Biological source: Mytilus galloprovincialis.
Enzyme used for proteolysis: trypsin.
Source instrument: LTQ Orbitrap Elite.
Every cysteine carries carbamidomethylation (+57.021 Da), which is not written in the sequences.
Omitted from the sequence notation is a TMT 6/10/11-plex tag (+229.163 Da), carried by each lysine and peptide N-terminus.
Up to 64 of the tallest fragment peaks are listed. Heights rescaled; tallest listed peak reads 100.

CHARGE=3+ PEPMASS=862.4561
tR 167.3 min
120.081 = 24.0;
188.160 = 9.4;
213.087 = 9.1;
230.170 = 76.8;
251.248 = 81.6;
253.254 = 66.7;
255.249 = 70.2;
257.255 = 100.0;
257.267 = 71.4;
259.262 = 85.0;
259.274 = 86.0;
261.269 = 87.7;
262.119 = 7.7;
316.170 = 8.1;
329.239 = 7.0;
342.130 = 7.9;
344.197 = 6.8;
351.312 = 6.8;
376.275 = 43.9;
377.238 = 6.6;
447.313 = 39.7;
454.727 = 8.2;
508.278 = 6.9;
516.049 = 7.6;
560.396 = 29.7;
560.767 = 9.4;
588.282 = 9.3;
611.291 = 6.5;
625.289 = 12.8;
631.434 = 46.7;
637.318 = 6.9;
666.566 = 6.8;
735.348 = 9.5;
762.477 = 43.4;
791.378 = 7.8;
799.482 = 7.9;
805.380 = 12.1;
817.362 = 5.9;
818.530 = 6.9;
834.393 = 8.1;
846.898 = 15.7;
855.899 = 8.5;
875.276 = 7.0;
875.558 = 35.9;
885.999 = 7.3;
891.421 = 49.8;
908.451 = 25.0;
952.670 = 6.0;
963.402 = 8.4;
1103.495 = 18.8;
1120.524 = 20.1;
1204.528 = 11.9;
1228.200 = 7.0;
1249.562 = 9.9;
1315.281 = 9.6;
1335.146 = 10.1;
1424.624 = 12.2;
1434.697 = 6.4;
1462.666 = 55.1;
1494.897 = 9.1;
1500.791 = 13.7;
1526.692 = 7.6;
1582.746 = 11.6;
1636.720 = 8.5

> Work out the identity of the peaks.
y1 +K 376.275
y2 +A 447.313
y3 +L 560.396
y4 +A 631.434
y5 +M 762.477
y6 +L 875.558
b1 +F 377.238
b2 +M 508.278
b3 +E 637.318
b5 +RD 908.451
b5^2+ 454.727
b7 +PD 1120.524
b7^2+ 560.767
b8 +E 1249.562
b8^2+ 625.289
b10 +VN 1462.666
b11^2+ +F 805.380
b12^2+ +T 855.899
b5-NH3 891.421
b7-NH3 1103.495
b12-H2O^2+ 846.898
a10 1434.697
int LMA 316.170
int PDE 342.130
Imm-F 120.081
whole tag 230.170

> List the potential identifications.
{"FMERDPDEVNFTLMALAK": "99%"}